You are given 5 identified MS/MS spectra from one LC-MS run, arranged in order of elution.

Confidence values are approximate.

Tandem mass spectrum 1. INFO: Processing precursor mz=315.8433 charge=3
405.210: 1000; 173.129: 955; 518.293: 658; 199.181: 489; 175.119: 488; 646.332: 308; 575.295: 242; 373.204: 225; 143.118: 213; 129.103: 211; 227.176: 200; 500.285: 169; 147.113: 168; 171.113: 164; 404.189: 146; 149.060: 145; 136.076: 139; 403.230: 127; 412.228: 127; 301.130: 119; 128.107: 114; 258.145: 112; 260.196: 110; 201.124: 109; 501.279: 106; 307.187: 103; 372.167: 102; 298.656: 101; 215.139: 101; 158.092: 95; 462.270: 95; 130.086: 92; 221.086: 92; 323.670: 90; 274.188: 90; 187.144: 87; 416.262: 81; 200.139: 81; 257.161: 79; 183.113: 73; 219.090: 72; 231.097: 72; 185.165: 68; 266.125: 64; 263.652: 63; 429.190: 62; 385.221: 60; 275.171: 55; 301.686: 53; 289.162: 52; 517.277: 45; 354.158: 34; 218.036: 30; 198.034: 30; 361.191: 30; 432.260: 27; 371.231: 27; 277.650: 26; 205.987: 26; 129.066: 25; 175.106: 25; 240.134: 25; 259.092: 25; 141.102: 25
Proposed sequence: SIVAYHQK
Estimated confidence: 99%
Monoisotopic mass: 944.5080 Da | Explained intensity: 34% | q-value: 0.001 | Neutral mass: 944.508 Da
Annotation:
405.210: 1000 "unassigned"; 173.129: 955 "a2"; 518.293: 658 "unassigned"; 199.181: 489 "unassigned"; 175.119: 488 "unassigned"; 646.332: 308 "y5"; 575.295: 242 "y4"; 373.204: 225 "y6^2"; 143.118: 213 "unassigned"; 129.103: 211 "y1-H2O"; 227.176: 200 "unassigned"; 500.285: 169 "unassigned"; 147.113: 168 "y1"; 171.113: 164 "unassigned"; 404.189: 146 "unassigned"; 149.060: 145 "unassigned"; 136.076: 139 "imm. Y"; 403.230: 127 "unassigned"; 412.228: 127 "y3"; 301.130: 119 "unassigned"; 128.107: 114 "unassigned"; 258.145: 112 "y2-NH3"; 260.196: 110 "unassigned"; 201.124: 109 "b2"; 501.279: 106 "unassigned"; 307.187: 103 "unassigned"; 372.167: 102 "int. AYH"; 298.656: 101 "unassigned"; 215.139: 101 "unassigned"; 158.092: 95 "unassigned"; 462.270: 95 "unassigned"; 130.086: 92 "y1-NH3"; 221.086: 92 "unassigned"; 323.670: 90 "y5^2"; 274.188: 90 "unassigned"; 187.144: 87 "unassigned"; 416.262: 81 "unassigned"; 200.139: 81 "unassigned"; 257.161: 79 "y2-H2O"; 183.113: 73 "b2-H2O"; 219.090: 72 "unassigned"; 231.097: 72 "unassigned"; 185.165: 68 "unassigned"; 266.125: 64 "unassigned"; 263.652: 63 "unassigned"; 429.190: 62 "int. YHQ"; 385.221: 60 "unassigned"; 275.171: 55 "y2"; 301.686: 53 "unassigned"; 289.162: 52 "unassigned"; 517.277: 45 "unassigned"; 354.158: 34 "unassigned"; 218.036: 30 "unassigned"; 198.034: 30 "unassigned"; 361.191: 30 "unassigned"; 432.260: 27 "unassigned"; 371.231: 27 "b4"; 277.650: 26 "unassigned"; 205.987: 26 "unassigned"; 129.066: 25 "unassigned"; 175.106: 25 "unassigned"; 240.134: 25 "unassigned"; 259.092: 25 "unassigned"; 141.102: 25 "unassigned"

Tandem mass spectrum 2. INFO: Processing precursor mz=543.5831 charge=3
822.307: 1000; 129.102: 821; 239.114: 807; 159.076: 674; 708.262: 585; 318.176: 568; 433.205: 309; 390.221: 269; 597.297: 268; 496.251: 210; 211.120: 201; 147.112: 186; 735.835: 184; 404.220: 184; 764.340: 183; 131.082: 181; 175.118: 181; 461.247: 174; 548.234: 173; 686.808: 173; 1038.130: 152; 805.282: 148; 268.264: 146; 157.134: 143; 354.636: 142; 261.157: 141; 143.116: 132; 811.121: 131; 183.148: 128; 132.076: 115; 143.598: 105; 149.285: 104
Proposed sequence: TGVTHTPINC[Carbamidomethyl]DDGNK
Estimated confidence: 99%
Monoisotopic mass: 1627.7260 Da | Explained intensity: 80% | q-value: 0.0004 | Neutral mass: 1627.727 Da
Annotation:
822.307: 1000 "y7"; 129.102: 821 "y1-H2O"; 239.114: 807 "int. TH"; 159.076: 674 "b2"; 708.262: 585 "y6"; 318.176: 568 "y3"; 433.205: 309 "y4"; 390.221: 269 "unassigned"; 597.297: 268 "b6"; 496.251: 210 "b5"; 211.120: 201 "int. TH-CO"; 147.112: 186 "y1"; 735.835: 184 "y13^2"; 404.220: 184 "b8^2"; 764.340: 183 "y14^2"; 131.082: 181 "y2^2"; 175.118: 181 "unassigned"; 461.247: 174 "b9^2"; 548.234: 173 "y5"; 686.808: 173 "unassigned"; 1038.130: 152 "unassigned"; 805.282: 148 "y7-NH3"; 268.264: 146 "unassigned"; 157.134: 143 "unassigned"; 354.636: 142 "y6^2"; 261.157: 141 "y2"; 143.116: 132 "unassigned"; 811.121: 131 "unassigned"; 183.148: 128 "unassigned"; 132.076: 115 "unassigned"; 143.598: 105 "unassigned"; 149.285: 104 "unassigned"

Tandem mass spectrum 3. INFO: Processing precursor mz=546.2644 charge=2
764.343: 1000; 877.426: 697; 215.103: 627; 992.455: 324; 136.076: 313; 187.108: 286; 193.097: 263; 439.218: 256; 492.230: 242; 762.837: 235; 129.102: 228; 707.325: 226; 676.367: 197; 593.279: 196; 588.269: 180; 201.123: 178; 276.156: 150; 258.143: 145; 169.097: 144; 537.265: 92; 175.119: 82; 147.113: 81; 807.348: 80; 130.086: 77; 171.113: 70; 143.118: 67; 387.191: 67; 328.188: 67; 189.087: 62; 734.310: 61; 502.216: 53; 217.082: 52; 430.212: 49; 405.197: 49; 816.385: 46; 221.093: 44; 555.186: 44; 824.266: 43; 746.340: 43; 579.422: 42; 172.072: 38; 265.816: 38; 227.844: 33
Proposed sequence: VDIGNTSEEK
Estimated confidence: 99%
Monoisotopic mass: 1090.5142 Da | Explained intensity: 72% | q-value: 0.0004 | Neutral mass: 1090.514 Da
Annotation:
764.343: 1000 "y7"; 877.426: 697 "y8"; 215.103: 627 "b2"; 992.455: 324 "y9"; 136.076: 313 "unassigned"; 187.108: 286 "a2"; 193.097: 263 "unassigned"; 439.218: 256 "y8^2"; 492.230: 242 "y4"; 762.837: 235 "unassigned"; 129.102: 228 "y1-H2O"; 707.325: 226 "y6"; 676.367: 197 "unassigned"; 593.279: 196 "y5"; 588.269: 180 "unassigned"; 201.123: 178 "unassigned"; 276.156: 150 "y2"; 258.143: 145 "y2-H2O"; 169.097: 144 "unassigned"; 537.265: 92 "prec-H2O^2"; 175.119: 82 "unassigned"; 147.113: 81 "y1"; 807.348: 80 "unassigned"; 130.086: 77 "y1-NH3"; 171.113: 70 "int. IG"; 143.118: 67 "int. IG-CO"; 387.191: 67 "y3-H2O"; 328.188: 67 "b3"; 189.087: 62 "int. TS"; 734.310: 61 "unassigned"; 502.216: 53 "unassigned"; 217.082: 52 "int. SE"; 430.212: 49 "y8-H2O^2"; 405.197: 49 "y3"; 816.385: 46 "b8"; 221.093: 44 "unassigned"; 555.186: 44 "unassigned"; 824.266: 43 "unassigned"; 746.340: 43 "y7-H2O"; 579.422: 42 "unassigned"; 172.072: 38 "int. GN"; 265.816: 38 "unassigned"; 227.844: 33 "unassigned"

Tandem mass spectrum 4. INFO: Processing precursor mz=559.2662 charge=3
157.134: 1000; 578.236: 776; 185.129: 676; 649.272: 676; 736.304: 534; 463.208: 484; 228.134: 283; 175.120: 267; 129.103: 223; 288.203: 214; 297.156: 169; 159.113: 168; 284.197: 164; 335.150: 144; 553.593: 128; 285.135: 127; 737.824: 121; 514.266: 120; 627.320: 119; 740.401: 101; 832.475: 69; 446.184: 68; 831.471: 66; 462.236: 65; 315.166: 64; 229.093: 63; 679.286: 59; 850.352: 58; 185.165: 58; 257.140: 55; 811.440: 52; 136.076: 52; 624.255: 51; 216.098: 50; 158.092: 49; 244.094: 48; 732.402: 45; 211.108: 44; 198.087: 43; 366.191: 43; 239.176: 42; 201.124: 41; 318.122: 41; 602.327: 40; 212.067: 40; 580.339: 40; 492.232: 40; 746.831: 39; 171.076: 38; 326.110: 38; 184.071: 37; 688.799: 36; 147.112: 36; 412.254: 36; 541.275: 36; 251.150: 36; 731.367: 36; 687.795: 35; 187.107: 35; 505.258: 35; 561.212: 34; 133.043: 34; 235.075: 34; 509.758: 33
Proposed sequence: AIVQSVNNNSADQC[Carbamidomethyl]R
Estimated confidence: 99%
Monoisotopic mass: 1674.7744 Da | Explained intensity: 75% | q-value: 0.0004 | Neutral mass: 1674.777 Da
Annotation:
157.134: 1000 "a2"; 578.236: 776 "y4"; 185.129: 676 "b2"; 649.272: 676 "y5"; 736.304: 534 "y6"; 463.208: 484 "y3"; 228.134: 283 "int. VQ"; 175.120: 267 "y1"; 129.103: 223 "unassigned"; 288.203: 214 "unassigned"; 297.156: 169 "int. VQS-H2O"; 159.113: 168 "int. SV-CO"; 284.197: 164 "b3"; 335.150: 144 "y2"; 553.593: 128 "prec-NH3^3"; 285.135: 127 "unassigned"; 737.824: 121 "y13-NH3^2"; 514.266: 120 "unassigned"; 627.320: 119 "unassigned"; 740.401: 101 "unassigned"; 832.475: 69 "unassigned"; 446.184: 68 "y3-NH3"; 831.471: 66 "unassigned"; 462.236: 65 "unassigned"; 315.166: 64 "int. VQS"; 229.093: 63 "int. NN"; 679.286: 59 "unassigned"; 850.352: 58 "y7"; 185.165: 58 "unassigned"; 257.140: 55 "unassigned"; 811.440: 52 "unassigned"; 136.076: 52 "unassigned"; 624.255: 51 "y11-NH3^2"; 216.098: 50 "int. QS"; 158.092: 49 "y1-NH3"; 244.094: 48 "int. DQ"; 732.402: 45 "unassigned"; 211.108: 44 "unassigned"; 198.087: 43 "int. QS-H2O"; 366.191: 43 "unassigned"; 239.176: 42 "unassigned"; 201.124: 41 "unassigned"; 318.122: 41 "y2-NH3"; 602.327: 40 "unassigned"; 212.067: 40 "unassigned"; 580.339: 40 "b6-H2O"; 492.232: 40 "unassigned"; 746.831: 39 "unassigned"; 171.076: 38 "unassigned"; 326.110: 38 "unassigned"; 184.071: 37 "unassigned"; 688.799: 36 "unassigned"; 147.112: 36 "unassigned"; 412.254: 36 "b4"; 541.275: 36 "unassigned"; 251.150: 36 "unassigned"; 731.367: 36 "unassigned"; 687.795: 35 "y12-H2O^2"; 187.107: 35 "int. SV"; 505.258: 35 "unassigned"; 561.212: 34 "y4-NH3"; 133.043: 34 "imm. C(cam)"; 235.075: 34 "unassigned"; 509.758: 33 "unassigned"

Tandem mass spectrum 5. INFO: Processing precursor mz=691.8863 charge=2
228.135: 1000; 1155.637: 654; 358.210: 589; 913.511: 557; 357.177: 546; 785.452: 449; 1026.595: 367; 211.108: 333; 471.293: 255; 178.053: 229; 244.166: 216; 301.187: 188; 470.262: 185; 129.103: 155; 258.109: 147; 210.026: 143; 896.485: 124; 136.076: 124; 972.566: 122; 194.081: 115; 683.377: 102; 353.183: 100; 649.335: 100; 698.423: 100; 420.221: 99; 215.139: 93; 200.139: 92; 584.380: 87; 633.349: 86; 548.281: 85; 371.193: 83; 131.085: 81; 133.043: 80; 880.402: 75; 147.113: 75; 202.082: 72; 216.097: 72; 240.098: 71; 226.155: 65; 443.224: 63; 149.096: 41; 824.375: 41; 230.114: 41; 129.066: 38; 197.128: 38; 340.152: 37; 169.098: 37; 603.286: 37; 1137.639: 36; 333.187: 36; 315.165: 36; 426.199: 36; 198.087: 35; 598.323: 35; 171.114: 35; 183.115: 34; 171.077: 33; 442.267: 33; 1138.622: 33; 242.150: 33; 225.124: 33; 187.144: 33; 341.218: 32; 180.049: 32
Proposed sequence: VQEIQSNLIGGPK
Estimated confidence: 99%
Monoisotopic mass: 1381.7565 Da | Explained intensity: 80% | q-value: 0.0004 | Neutral mass: 1381.758 Da
Annotation:
228.135: 1000 "b2"; 1155.637: 654 "y11"; 358.210: 589 "y4"; 913.511: 557 "y9"; 357.177: 546 "b3"; 785.452: 449 "y8"; 1026.595: 367 "y10"; 211.108: 333 "b2-NH3"; 471.293: 255 "y5"; 178.053: 229 "unassigned"; 244.166: 216 "y2"; 301.187: 188 "y3"; 470.262: 185 "b4"; 129.103: 155 "y1-H2O"; 258.109: 147 "int. QE"; 210.026: 143 "unassigned"; 896.485: 124 "y9-NH3"; 136.076: 124 "unassigned"; 972.566: 122 "unassigned"; 194.081: 115 "unassigned"; 683.377: 102 "prec-NH3^2"; 353.183: 100 "int. QEI-H2O"; 649.335: 100 "unassigned"; 698.423: 100 "y7"; 420.221: 99 "unassigned"; 215.139: 93 "unassigned"; 200.139: 92 "a2"; 584.380: 87 "y6"; 633.349: 86 "y12-H2O^2"; 548.281: 85 "unassigned"; 371.193: 83 "int. QEI"; 131.085: 81 "unassigned"; 133.043: 80 "unassigned"; 880.402: 75 "unassigned"; 147.113: 75 "y1"; 202.082: 72 "int. SN"; 216.097: 72 "int. QS"; 240.098: 71 "int. QE-H2O"; 226.155: 65 "y2-H2O"; 443.224: 63 "int. IQSN"; 149.096: 41 "unassigned"; 824.375: 41 "unassigned"; 230.114: 41 "int. QE-CO"; 129.066: 38 "unassigned"; 197.128: 38 "unassigned"; 340.152: 37 "b3-NH3"; 169.098: 37 "unassigned"; 603.286: 37 "unassigned"; 1137.639: 36 "unassigned"; 333.187: 36 "unassigned"; 315.165: 36 "int. SNL"; 426.199: 36 "unassigned"; 198.087: 35 "int. QS-H2O"; 598.323: 35 "b5"; 171.114: 35 "int. IG"; 183.115: 34 "unassigned"; 171.077: 33 "unassigned"; 442.267: 33 "a4"; 1138.622: 33 "y11-NH3"; 242.150: 33 "int. IQ"; 225.124: 33 "unassigned"; 187.144: 33 "unassigned"; 341.218: 32 "int. NLI"; 180.049: 32 "unassigned"

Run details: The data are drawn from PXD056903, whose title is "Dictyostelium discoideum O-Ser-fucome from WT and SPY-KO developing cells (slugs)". Organism(s): Dictyostelium discoideum. O-fucosylated proteins of Dictyostelium discoideum slugs were captured by immunoprecipitation with anti-O-Ser-fucose antibodies. Wild-type AX3 was compared with a spy knockout lacking the O-fucosyltransferase, using three biological replicates with three technical replicates each. The sample: strain: AX3; genotype: wild type; treatment: immunoprecipitation with anti-O-Ser-fucose antibody; extract: anti-FOS immunoprecipitate. Proteins were subjected to digestion with trypsin. Note that the data were acquired on Q Exactive Plus with HCD fragmentation.